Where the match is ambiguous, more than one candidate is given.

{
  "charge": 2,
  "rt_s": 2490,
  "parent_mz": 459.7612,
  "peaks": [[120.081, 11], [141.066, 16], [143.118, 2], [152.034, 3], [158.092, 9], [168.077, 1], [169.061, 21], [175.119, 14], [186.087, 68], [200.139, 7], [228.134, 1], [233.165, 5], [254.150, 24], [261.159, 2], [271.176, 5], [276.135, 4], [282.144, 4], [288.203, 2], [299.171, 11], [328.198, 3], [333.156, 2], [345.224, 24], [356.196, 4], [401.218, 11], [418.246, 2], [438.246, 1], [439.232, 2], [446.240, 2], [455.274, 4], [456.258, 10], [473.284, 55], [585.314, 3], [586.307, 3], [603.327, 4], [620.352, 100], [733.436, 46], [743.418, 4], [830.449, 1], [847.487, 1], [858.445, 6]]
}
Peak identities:
ion	m/z
y1 +R	175.12
y2 +I	288.20
y3 +G	345.22
y4 +Q	473.28
y5 +F	620.35
y6 +I	733.44
y7 +N	847.49
b2 +AN	186.09
b3 +I	299.17
b4 +F	446.24
y3-NH3	328.20
y4-H2O	455.27
y4-NH3	456.26
y5-NH3	603.33
y7-NH3	830.45
b2-H2O	168.08
b2-NH3	169.06
b3-NH3	282.14
a2	158.09
a3	271.18
a4	418.25
NI-CO internal	200.14
NI internal	228.13
IF-CO internal	233.17
IF internal	261.16
FQ internal	276.14
FQG internal	333.16
F immonium	120.08
Top candidate: ANIFQGIR
Est. probability: 0.99
Also possible: none close
Modified residues: none
Formula: C41H67N13O11
Error: -0.5 ppm
Share of listed intensity explained: 84%
Cleavages seen: 7 of 7
From protein: Putative methyltransferase NSUN7 (NSUN7, Q8NE18)
Location: 51-58
Taxon: Homo sapiens
Observed mass: 917.508 Da
Residues whose order the peaks leave open: none

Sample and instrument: The sample was prepared from Homo sapiens. Acquired with HCD fragmentation.